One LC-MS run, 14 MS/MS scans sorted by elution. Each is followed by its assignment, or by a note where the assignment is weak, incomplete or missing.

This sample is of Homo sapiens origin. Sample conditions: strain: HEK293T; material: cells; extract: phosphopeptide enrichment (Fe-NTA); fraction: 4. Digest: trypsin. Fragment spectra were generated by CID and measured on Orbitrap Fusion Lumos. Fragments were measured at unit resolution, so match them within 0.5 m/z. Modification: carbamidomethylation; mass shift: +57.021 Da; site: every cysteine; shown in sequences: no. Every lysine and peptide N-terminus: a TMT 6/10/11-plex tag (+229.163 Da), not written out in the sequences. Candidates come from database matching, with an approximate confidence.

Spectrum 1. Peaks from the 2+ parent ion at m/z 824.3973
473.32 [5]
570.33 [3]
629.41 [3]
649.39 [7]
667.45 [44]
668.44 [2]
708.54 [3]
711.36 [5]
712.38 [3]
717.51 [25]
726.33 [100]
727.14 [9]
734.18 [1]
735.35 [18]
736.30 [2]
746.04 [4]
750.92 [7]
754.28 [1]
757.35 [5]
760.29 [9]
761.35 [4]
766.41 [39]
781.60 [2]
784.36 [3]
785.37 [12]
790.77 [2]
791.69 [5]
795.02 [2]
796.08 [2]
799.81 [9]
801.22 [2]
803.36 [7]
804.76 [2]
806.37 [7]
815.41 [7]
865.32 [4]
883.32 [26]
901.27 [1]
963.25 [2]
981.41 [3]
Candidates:
1. SRS(+79.97)SSS(+79.97)PPPK (25%)
2. S(+79.97)RSSSS(+79.97)PPPK (25%)
3. SRSS(+79.97)SS(+79.97)PPPK (20%)
4. SRSSS(+79.97)S(+79.97)PPPK (5%)
Precursor neutral mass: 1646.780 Da
Explained peaks (first sequence): y3 at 570.33 | b4-H3PO4 at 629.41 | y4-H2O at 649.39 | y4 at 667.45 | y4 13C at 668.44 | prec-H2O++ at 815.41 | b6-H3PO4 at 883.32 | b6 at 981.41

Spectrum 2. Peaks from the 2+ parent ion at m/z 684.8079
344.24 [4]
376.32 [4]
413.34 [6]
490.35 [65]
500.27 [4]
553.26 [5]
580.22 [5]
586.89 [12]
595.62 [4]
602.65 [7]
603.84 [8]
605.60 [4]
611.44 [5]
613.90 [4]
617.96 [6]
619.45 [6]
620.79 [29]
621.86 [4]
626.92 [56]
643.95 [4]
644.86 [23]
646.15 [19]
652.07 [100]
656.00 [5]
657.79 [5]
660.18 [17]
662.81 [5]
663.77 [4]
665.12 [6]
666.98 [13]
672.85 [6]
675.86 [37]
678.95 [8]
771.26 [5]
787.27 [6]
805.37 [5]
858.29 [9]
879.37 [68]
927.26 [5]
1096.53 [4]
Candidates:
1. NS(+79.97)SAFSYQR (90%)
2. NSS(+79.97)AFSYQR (10%)
Modifications: phosphorylation on S2
Elemental formula: C53[13C]4H87N15[15N]O21P
Precursor neutral mass: 1367.601 Da
Explained peaks (first sequence): b1 at 344.24 | b2-H3PO4 at 413.34 | b3-H3PO4 at 500.27 | y4 at 553.26 | b3-H2O at 580.22 | prec-H2O++ at 675.86 | y6 at 771.26 | b6-H3PO4 at 805.37 | y7 at 858.29 | y8-H3PO4 at 927.26 | b8-H3PO4 at 1096.53

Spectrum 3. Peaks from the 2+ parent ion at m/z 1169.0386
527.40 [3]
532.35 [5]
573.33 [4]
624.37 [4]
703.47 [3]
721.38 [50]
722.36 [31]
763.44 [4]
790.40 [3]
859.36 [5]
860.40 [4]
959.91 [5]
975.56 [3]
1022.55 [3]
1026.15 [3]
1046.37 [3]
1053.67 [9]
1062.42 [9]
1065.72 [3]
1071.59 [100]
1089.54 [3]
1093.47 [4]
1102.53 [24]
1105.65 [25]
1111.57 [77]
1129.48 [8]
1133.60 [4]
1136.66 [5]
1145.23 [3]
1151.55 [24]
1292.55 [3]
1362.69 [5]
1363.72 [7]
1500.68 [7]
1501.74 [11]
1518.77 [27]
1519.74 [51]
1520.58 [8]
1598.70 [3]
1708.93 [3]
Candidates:
1. AGSSPCLGSSSAASS(+79.97)PPPPASR (85%)
Modifications: phosphorylation on S15
Elemental formula: C90[13C]4H155N27[15N]O37PS
Precursor neutral mass: 2336.063 Da
Explained peaks: y5 at 527.40 | b4 at 532.35 | y6 at 624.37 | y7-H2O at 703.47 | y7 at 721.38 | y7 13C at 722.36 | y8-H3PO4 at 790.40 | y9 at 975.56 | a10 at 1105.65 | b10 at 1133.60 | b13 at 1362.69 | b15-H3PO4 at 1518.77 | b15-H2O at 1598.70

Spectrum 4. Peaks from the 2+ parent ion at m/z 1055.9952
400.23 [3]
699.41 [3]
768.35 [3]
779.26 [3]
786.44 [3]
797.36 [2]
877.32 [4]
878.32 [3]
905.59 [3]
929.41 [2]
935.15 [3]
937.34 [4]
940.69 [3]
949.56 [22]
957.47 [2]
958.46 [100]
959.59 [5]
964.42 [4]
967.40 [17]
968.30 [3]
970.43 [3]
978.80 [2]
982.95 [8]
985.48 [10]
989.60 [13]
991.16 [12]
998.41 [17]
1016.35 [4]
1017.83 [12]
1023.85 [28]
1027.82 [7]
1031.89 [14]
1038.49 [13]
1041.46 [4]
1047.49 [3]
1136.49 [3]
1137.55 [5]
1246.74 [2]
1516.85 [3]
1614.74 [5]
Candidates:
1. STPLASPSPS(+79.97)PGRS(+79.97)PQR (50%)
2. STPLASPS(+79.97)PSPGRS(+79.97)PQR (25%)
3. STPLASPS(+79.97)PS(+79.97)PGRSPQR (5%)
Precursor neutral mass: 2109.976 Da
Explained peaks (first sequence): b5 at 699.41 | b6-H2O at 768.35 | y7-H3PO4 at 779.26 | b6 at 786.44 | y7 at 877.32 | b8 at 970.43 | b10-H3PO4 at 1136.49 | a13 at 1516.85

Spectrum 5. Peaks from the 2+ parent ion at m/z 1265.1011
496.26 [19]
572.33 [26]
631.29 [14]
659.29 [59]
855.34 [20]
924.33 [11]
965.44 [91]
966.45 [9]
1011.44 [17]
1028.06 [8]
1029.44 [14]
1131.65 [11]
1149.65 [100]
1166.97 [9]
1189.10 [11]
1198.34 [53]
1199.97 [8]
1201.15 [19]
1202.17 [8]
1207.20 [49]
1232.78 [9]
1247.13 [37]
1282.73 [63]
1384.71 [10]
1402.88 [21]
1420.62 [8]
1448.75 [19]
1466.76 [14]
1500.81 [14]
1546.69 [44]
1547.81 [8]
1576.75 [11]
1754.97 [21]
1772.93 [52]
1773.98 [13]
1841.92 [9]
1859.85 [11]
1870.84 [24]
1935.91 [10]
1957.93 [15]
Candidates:
1. EHYPVSSPSS(+79.97)PSPPAQPGGVSR (80%)
2. EHYPVSSPSSPS(+79.97)PPAQPGGVSR (5%)
Precursor neutral mass: 2528.188 Da
Explained peaks (first sequence): b2 at 496.26 | y6 at 572.33 | a3 at 631.29 | b3 at 659.29 | b5 at 855.34 | b6-H2O at 924.33 | y10 at 965.44 | y10 13C at 966.45 | b7-H2O at 1011.44 | b17++ at 1028.06 | b7 at 1029.44 | y12-H2O at 1131.65 | y12 at 1149.65 | b10-H3PO4 at 1282.73 | y15-H3PO4 at 1402.88 | b12-H3PO4 at 1466.76 | y15 at 1500.81 | b12-H2O at 1546.69 | b12-H2O 13C at 1547.81 | y17-H3PO4 at 1576.75 | y19-H3PO4 at 1772.93 | b16-H3PO4 at 1859.85 | y19 at 1870.84 | y20-H3PO4 at 1935.91 | b16 at 1957.93

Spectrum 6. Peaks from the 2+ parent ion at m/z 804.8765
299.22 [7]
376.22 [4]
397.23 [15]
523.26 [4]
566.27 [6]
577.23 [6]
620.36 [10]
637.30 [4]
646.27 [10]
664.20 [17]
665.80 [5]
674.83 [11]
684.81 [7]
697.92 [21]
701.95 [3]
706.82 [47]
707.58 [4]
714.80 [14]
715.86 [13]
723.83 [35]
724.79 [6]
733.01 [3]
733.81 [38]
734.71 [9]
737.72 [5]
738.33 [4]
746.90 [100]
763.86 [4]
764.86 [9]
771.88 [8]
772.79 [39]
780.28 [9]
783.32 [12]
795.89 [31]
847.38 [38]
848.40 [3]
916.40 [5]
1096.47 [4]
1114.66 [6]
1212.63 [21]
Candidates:
1. S(+79.97)PTS(+79.97)PLNM(+15.99)K (80%)
2. S(+79.97)PT(+79.97)SPLNM(+15.99)K (15%)
Precursor neutral mass: 1607.738 Da
Explained peaks (first sequence): y1 at 376.22 | b1 at 397.23 | y2 at 523.26 | b3-H2O at 577.23 | y3-NH3 at 620.36 | y3 at 637.30 | b4-H3PO4 at 664.20 | prec-H2O++ at 795.89 | y5 at 847.38 | y5 13C at 848.40 | y6-H3PO4 at 916.40 | y8-H3PO4 at 1114.66 | y8 at 1212.63

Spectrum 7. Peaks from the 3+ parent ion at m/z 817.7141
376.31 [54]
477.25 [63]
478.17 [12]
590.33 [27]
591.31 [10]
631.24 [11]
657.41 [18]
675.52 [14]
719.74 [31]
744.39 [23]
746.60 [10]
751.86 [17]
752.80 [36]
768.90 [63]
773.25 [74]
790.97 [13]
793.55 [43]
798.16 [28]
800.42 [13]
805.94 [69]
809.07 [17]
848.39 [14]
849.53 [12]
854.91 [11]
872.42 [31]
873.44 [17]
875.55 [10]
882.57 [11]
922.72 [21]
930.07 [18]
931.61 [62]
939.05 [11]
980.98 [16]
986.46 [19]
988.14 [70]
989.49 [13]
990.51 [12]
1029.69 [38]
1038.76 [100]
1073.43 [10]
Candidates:
1. NATDLQNSSM(+15.99)S(+79.97)EEELTK (60%)
2. NATDLQNSS(+79.97)M(+15.99)SEEELTK (30%)
3. NATDLQNS(+79.97)SM(+15.99)SEEELTK (10%)
Precursor neutral mass: 2450.120 Da
Explained peaks (first sequence): y1 at 376.31 | y2 at 477.25 | y2 13C at 478.17 | y3 at 590.33 | y3 13C at 591.31 | b4 at 631.24 | b5 at 744.39 | b12-H2O++ at 793.55 | y5 at 848.39 | b6 at 872.42 | b6 13C at 873.44 | b14-H3PO4++ at 882.57 | b14++ at 931.61 | b15-H3PO4++ at 939.05 | b7 at 986.46 | b15++ at 988.14 | b16-H3PO4++ at 989.49 | b16-H2O++ at 1029.69 | b16++ at 1038.76 | b8 at 1073.43

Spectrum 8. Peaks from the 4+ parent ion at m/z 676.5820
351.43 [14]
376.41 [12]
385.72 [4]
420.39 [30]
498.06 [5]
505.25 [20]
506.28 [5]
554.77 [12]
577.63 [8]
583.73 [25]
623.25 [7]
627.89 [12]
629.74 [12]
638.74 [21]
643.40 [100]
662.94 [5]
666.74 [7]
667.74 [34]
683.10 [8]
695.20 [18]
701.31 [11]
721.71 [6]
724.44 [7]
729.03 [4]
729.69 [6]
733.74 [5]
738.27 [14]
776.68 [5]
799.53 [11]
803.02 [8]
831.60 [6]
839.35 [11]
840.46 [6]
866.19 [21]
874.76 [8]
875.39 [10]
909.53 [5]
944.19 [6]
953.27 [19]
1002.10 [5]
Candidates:
1. GSS(+79.97)PSIRPIQGSQGSSS(+79.97)PVEK (35%)
2. GSS(+79.97)PSIRPIQGSQGS(+79.97)SSPVEK (15%)
3. GSS(+79.97)PSIRPIQGS(+79.97)QGSSSPVEK (10%)
4. GS(+79.97)SPSIRPIQGSQGSSS(+79.97)PVEK (5%)
Precursor neutral mass: 2702.299 Da
Explained peaks (first sequence): y4++ at 351.43 | y1 at 376.41 | y5-H3PO4++ at 385.72 | y2 at 505.25 | y2 13C at 506.28 | b11++ at 695.20 | y4 or y12-H3PO4++ at 701.31 | b13++ at 803.02 | b14++ at 831.60 | b15-H2O++ at 866.19 | b15++ at 875.39 | b16-H2O++ at 909.53 | b17-H3PO4++ at 953.27

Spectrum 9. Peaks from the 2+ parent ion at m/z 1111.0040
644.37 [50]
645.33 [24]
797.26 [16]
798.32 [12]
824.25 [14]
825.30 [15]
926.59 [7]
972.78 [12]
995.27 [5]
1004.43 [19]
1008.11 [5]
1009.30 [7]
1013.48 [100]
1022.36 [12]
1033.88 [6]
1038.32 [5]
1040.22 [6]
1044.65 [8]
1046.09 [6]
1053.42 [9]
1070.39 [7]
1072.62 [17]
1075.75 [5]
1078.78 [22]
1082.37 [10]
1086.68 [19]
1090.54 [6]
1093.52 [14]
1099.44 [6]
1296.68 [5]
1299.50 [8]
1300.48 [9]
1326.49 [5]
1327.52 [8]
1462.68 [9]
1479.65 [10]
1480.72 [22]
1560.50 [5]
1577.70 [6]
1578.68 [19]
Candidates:
1. IWDPT(+79.97)PSHT(+79.97)PAGAATPGR (70%)
2. IWDPTPS(+79.97)HT(+79.97)PAGAATPGR (10%)
Precursor neutral mass: 2219.993 Da
Explained peaks (first sequence): b3 at 644.37 | b3 13C at 645.33 | y9 at 797.26 | b5-H3PO4 at 824.25 | b12++ at 825.30 | y13 at 1299.50 | b9-H3PO4 at 1326.49 | y14-H2O at 1462.68 | y15-H3PO4 at 1479.65 | y14 at 1480.72 | y15-NH3 at 1560.50 | y15 at 1577.70

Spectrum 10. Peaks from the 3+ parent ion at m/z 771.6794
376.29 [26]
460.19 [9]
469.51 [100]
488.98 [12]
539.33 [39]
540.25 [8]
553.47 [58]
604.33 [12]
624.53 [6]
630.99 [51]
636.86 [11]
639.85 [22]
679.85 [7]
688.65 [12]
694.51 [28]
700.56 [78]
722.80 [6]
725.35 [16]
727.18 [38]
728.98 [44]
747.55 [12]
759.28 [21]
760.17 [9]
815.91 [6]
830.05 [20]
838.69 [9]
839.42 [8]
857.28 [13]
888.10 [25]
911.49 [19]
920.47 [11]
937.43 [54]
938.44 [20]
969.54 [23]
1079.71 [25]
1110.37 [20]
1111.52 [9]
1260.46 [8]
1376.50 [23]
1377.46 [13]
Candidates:
1. ATSS(+79.97)SNPSS(+79.97)PAPDWYK (40%)
2. ATS(+79.97)SSNPSS(+79.97)PAPDWYK (25%)
3. AT(+79.97)SSSNPSS(+79.97)PAPDWYK (15%)
4. ATSSS(+79.97)NPSS(+79.97)PAPDWYK (10%)
Precursor neutral mass: 2312.016 Da
Explained peaks (first sequence): y1 at 376.29 | y5++ at 469.51 | y2 at 539.33 | y2 13C at 540.25 | y7++ at 553.47 | b10-H3PO4++ at 604.33 | y8++ at 636.86 | b11-H3PO4++ at 639.85 | b11++ or b12-H3PO4++ at 688.65 | y3 at 725.35 | y10++ at 728.98 | b6-H3PO4 at 759.28 | b6-H3PO4 13C at 760.17 | b14-H3PO4++ at 838.69 | b6 at 857.28 | b14++ at 888.10 | b15-H3PO4++ or y5-NH3 at 920.47 | y5 at 937.43 | y5 13C at 938.44 | b15++ at 969.54 | b9-H3PO4 at 1110.37 | b9-H3PO4 13C at 1111.52 | b11 at 1376.50 | b11 13C at 1377.46

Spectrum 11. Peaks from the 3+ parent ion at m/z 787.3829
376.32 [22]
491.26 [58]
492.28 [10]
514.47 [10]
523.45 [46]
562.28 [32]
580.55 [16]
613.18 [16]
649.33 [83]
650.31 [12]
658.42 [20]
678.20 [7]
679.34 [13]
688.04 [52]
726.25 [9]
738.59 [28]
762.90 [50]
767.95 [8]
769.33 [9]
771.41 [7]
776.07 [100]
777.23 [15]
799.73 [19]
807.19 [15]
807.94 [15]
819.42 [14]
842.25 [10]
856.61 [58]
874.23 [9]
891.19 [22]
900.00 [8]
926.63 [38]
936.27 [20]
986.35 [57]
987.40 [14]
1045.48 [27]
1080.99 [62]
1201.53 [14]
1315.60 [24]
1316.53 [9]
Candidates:
1. SS(+79.97)EYPISQNPEGLSADK (65%)
2. S(+79.97)SEYPISQNPEGLSADK (25%)
3. SSEY(+79.97)PISQNPEGLSADK (10%)
Precursor neutral mass: 2359.127 Da
Explained peaks (first sequence): y1 at 376.32 | y2 at 491.26 | y2 13C at 492.28 | y8-H2O++ at 514.47 | y8++ at 523.45 | y3 at 562.28 | y9++ at 580.55 | b3 at 613.18 | y4 at 649.33 | y4 13C at 650.31 | b9++ at 658.42 | b4-H3PO4 at 678.20 | y11-NH3++ or y11-H2O++ at 679.34 | y11++ at 688.04 | b11++ at 771.41 | b12++ at 799.73 | y6 at 819.42 | b13++ at 856.61 | y14++ at 874.23 | b14++ at 900.00 | b15-H2O++ at 926.63 | b6 at 986.35 | b6 13C at 987.40 | y8 at 1045.48 | b8 at 1201.53 | b9 at 1315.60 | b9 13C at 1316.53

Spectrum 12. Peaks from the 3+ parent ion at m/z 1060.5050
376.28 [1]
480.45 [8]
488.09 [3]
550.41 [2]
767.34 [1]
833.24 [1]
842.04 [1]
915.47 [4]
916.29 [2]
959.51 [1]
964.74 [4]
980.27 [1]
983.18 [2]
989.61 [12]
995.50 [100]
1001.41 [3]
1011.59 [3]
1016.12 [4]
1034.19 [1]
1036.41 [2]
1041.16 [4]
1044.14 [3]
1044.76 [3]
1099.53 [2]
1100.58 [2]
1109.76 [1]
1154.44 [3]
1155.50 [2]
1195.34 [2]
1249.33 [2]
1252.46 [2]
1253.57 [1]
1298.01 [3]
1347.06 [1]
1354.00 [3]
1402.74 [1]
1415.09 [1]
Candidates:
1. EEPLS(+79.97)EEEPCTSTAIAS(+79.97)PEKK (90%)
Modifications: phosphorylation on S5 and phosphorylation on S17
Elemental formula: C121[13C]12H220N27[15N]3O52P2S
Precursor neutral mass: 3178.493 Da
Explained peaks: y4++ at 480.45 | b2 at 488.09 | y13-H3PO4++ at 915.47 | y13++ at 964.74 | y15-H3PO4++ at 1044.76 | b8-H3PO4 at 1154.44 | b8-H3PO4 13C at 1155.50 | y18-H3PO4++ at 1249.33 | b20-H3PO4++ at 1354.00

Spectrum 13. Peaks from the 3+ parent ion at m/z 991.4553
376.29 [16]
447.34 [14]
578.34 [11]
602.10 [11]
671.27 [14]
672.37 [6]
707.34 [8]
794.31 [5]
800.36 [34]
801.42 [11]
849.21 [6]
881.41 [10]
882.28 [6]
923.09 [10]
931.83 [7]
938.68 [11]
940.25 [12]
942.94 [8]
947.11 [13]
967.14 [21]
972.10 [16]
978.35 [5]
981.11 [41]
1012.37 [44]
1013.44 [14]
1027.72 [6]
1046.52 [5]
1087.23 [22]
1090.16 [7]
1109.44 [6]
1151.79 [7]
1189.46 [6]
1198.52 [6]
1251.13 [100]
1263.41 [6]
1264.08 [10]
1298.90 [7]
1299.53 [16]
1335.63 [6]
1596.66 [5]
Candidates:
1. AQIEEPDPPEMETS(+79.97)LDSSEMAK (70%)
2. AQIEEPDPPEMET(+79.97)SLDSSEMAK (20%)
3. AQIEEPDPPEMETSLDS(+79.97)SEMAK (5%)
Precursor neutral mass: 2971.344 Da
Explained peaks (first sequence): y1 at 376.29 | y2 at 447.34 | y3 at 578.34 | b4 at 671.27 | b4 13C at 672.37 | y4 at 707.34 | y5 at 794.31 | b5 at 800.36 | b5 13C at 801.42 | y6 at 881.41 | y6 13C at 882.28 | b15-H3PO4++ at 940.25 | y15-H2O++ at 972.10 | y7-H2O at 978.35 | y15++ at 981.11 | b7 at 1012.37 | b7 13C at 1013.44 | b16++ at 1046.52 | y17++ at 1087.23 | b17++ at 1090.16 | y18++ at 1151.79 | b21++ at 1299.53 | b10 at 1335.63

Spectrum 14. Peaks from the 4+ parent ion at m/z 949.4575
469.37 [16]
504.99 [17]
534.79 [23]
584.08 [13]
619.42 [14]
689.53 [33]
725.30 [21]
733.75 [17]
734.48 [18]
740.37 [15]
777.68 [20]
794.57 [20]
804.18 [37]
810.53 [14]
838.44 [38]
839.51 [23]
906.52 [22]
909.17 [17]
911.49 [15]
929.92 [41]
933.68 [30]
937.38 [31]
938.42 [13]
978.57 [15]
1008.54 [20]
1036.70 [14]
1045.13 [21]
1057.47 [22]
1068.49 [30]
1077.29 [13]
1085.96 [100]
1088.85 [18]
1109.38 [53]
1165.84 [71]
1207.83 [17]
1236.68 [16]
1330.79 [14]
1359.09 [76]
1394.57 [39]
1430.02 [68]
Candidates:
1. S(+79.97)LTNLVAAGDDVLEDQEILM(+15.99)HHPPQVDELDR (55%)
2. SLT(+79.97)NLVAAGDDVLEDQEILM(+15.99)HHPPQVDELDR (30%)
Precursor neutral mass: 3793.801 Da
Explained peaks (first sequence): b6++ at 469.37 | y9++ at 534.79 | b4 at 725.30 | b5-H3PO4 at 740.37 | y19+++ at 777.68 | b5 at 838.44 | y24+++ at 929.92 | b6 at 937.38 | b6 13C at 938.42 | b7 at 1008.54 | y9 at 1068.49 | y18++ at 1109.38 | y19++ at 1165.84 | b30+++ at 1207.83 | y23++ at 1359.09 | y24++ at 1394.57 | y25++ at 1430.02